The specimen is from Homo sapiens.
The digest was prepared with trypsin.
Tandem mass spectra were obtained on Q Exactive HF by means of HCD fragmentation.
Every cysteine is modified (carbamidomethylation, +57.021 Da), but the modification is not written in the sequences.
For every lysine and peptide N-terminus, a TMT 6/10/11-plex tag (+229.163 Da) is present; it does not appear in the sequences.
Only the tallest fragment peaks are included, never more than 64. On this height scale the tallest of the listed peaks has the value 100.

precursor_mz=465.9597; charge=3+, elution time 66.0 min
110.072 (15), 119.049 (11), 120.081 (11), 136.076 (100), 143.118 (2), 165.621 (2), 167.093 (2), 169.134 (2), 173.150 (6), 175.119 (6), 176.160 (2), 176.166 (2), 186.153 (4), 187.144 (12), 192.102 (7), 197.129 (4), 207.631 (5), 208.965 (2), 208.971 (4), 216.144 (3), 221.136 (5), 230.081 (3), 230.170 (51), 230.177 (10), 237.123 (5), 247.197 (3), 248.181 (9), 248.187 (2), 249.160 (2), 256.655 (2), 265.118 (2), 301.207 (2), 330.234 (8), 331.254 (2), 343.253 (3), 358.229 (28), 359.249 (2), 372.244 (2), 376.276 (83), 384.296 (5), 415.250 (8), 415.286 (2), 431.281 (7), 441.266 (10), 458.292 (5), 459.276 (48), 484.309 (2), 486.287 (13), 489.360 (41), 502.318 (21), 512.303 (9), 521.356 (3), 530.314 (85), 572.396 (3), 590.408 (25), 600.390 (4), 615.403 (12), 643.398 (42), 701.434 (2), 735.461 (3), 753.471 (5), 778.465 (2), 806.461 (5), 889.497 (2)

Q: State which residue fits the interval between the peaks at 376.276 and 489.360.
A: The interval measures 113.084 and matches leucine or isoleucine (L/I), residue mass 113.084.

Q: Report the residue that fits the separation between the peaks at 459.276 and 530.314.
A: The gap is 71.038, which matches alanine (A), residue mass 71.037.

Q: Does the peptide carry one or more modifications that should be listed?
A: None to report.

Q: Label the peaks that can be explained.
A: 376.276 (y1), 489.360 (y2), 590.408 (y3), 753.471 (y4), 358.229 (b1), 459.276 (b2), 530.314 (b3), 643.398 (b4), 806.461 (b5), 359.249 (y1-NH3), 572.396 (y3-H2O), 735.461 (y4-H2O), 441.266 (b2-H2O), 512.303 (b3-H2O), 889.497 (b6-H2O), 330.234 (a1), 431.281 (a2), 502.318 (a3), 615.403 (a4), 778.465 (a5), 237.123 (YT-CO internal), 265.118 (YT internal), 136.076 (Imm-Y), 230.170 (whole tag)

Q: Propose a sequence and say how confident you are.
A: QTALYTLK
Conf.: 0.99
Could also be: nothing close